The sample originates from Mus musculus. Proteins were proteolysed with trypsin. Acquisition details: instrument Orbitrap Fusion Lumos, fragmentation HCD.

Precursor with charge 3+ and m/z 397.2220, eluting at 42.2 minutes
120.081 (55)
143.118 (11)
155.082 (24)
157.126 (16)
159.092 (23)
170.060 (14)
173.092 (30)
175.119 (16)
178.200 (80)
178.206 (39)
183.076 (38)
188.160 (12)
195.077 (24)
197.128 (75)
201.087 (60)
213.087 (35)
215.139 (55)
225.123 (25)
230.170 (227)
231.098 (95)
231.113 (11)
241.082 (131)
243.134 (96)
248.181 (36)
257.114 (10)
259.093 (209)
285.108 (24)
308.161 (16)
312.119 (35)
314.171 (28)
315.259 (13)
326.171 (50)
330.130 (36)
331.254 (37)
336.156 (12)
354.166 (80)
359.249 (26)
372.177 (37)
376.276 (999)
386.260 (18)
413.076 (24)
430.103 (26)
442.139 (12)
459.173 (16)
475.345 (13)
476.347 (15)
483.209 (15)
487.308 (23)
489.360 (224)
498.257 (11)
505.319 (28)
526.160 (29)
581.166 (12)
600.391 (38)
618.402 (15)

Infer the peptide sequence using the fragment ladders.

The precursor ion at m/z 397.2220 carries charge 3+, so its neutral mass is 1188.644 Da.

Start at 19.018 (water plus a proton) and follow the y series from the C-terminus:
y1 376.276: +357.258 = K(+229.16)
y2 489.360: +113.084 = L/I
y3 618.402: +129.042 = E
From the end of the y ladder to the whole peptide (MH+): 571.25 = an unread stretch

b ladder from the N-terminus, baseline proton = 1.007:
b2 259.093: +258.086 = a mass that would fit E + E
b3 372.177: +113.084 = L/I

The complement of y 618.402 lies 200.08 from b 372.177: a mass that would fit A + E

The steps fix [gap 258.086]L[gap 200.08]ELK(tmt), where a mass stands for residues that they leave open. Mass does not tell L from I, so L stands for either.

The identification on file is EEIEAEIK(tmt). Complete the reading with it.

- EE: calculated 258.085, observed 258.086
- EA: calculated 200.080, observed 200.08
Total: 1188.644 Da calculated, 1188.644 Da from the precursor.

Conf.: very strong, 99%
Peak identities: 173.092 (int EA-CO), 183.076 (int EA-H2O), 201.087 (int EA), 215.139 (int EI-CO), 225.123 (int EI-H2O), 230.170 (intact tag), 231.098 (a2), 241.082 (b2-H2O), 243.134 (int EI), 259.093 (b2), 312.119 (int EAE-H2O), 314.171 (int IEA), 330.130 (int EAE), 354.166 (b3-H2O), 359.249 (y1-NH3), 372.177 (b3), 376.276 (y1), 483.209 (b4-H2O), 489.360 (y2), 600.391 (y3-H2O), 618.402 (y3)